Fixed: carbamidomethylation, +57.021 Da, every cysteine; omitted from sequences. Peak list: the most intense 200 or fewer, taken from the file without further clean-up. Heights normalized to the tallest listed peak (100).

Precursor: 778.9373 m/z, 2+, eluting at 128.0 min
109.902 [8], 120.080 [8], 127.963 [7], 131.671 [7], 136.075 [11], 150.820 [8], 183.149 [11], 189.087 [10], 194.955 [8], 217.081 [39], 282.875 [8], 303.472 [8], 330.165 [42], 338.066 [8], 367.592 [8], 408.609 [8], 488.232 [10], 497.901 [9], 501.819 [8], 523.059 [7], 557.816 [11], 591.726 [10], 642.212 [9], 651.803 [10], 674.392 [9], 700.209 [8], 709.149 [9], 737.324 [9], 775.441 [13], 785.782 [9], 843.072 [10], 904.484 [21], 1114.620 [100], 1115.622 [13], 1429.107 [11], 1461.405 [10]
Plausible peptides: {"SEILPLETPAFALR": "fairly confident"}
Mods: none
Precursor mass error: -0.6 ppm
Share of listed intensity explained: 54%
Bond coverage: 6 of 13
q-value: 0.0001
Organism: Sparus aurata
Measured neutral mass: 1555.860 Da
Stretches of unproven order: S1-E2, P5-L6, P9-R14
Fragment assignments: y10 = 1114.620, b3 = 330.165, b2 = 217.081, y8 = 904.484, y10 13C = 1115.622, y7 = 775.441, y10(2+) = 557.816, a2 = 189.087, y6 = 674.392, imm(F) = 120.080

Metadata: The sample was prepared from Sparus aurata. Protease used: trypsin. Instrument for these spectra: Q Exactive.